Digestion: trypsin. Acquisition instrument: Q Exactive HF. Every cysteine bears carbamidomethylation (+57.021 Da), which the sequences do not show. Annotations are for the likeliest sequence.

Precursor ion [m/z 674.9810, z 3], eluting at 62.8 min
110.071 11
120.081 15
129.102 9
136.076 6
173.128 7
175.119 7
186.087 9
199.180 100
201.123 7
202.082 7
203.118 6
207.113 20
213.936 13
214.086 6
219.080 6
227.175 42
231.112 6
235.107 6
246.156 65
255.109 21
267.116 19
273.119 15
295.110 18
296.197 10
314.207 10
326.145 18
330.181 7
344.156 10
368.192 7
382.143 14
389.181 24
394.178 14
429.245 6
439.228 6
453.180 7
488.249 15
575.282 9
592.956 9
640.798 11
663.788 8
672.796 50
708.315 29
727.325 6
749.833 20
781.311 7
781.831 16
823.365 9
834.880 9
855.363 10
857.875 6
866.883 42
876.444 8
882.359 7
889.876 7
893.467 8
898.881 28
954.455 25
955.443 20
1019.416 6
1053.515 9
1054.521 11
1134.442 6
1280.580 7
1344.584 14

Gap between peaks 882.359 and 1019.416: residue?
The gap is 137.057, which matches histidine (H), residue mass 137.059.

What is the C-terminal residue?
Arginine (R)

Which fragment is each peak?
[(110.071, "immonium H"), (120.081, "immonium F"), (173.128, "LS-CO internal"), (175.119, "y1"), (199.180, "a2"), (201.123, "LS internal"), (207.113, "SF-CO internal"), (219.080, "M(ox)A internal"), (227.175, "b2"), (235.107, "SF internal"), (246.156, "y2"), (267.116, "FM(ox)-CO internal"), (273.119, "y5-H2O²⁺"), (295.110, "FM(ox) internal"), (296.197, "b3-H2O"), (314.207, "b3"), (344.156, "y3-NH3"), (382.143, "SFM(ox) internal"), (453.180, "SFM(ox)A internal"), (640.798, "y12-CH4SO²⁺"), (663.788, "y12-H2O²⁺"), (672.796, "y12²⁺"), (708.315, "y13²⁺"), (749.833, "y14-CH4SO²⁺"), (781.311, "y7"), (781.831, "y14²⁺"), (823.365, "y15-CH4SO²⁺"), (855.363, "y15²⁺"), (866.883, "y16-CH4SO²⁺"), (882.359, "y8"), (889.876, "y16-H2O²⁺"), (898.881, "y16²⁺"), (1019.416, "y9"), (1134.442, "y10"), (1280.580, "y12-CH4SO"), (1344.584, "y12")]

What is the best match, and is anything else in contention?
LLSFM(ox)APIDHTAM(ox)SDDAR [0.99]

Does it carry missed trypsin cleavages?
Missed sites: 0.

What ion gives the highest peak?
The peak at m/z 199.180 is a2: the first 2 residues (LL), charge 1+, minus CO.

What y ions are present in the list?
y1, y2, y7, y8, y9, y10, y12, y13, y14, y15 and y16.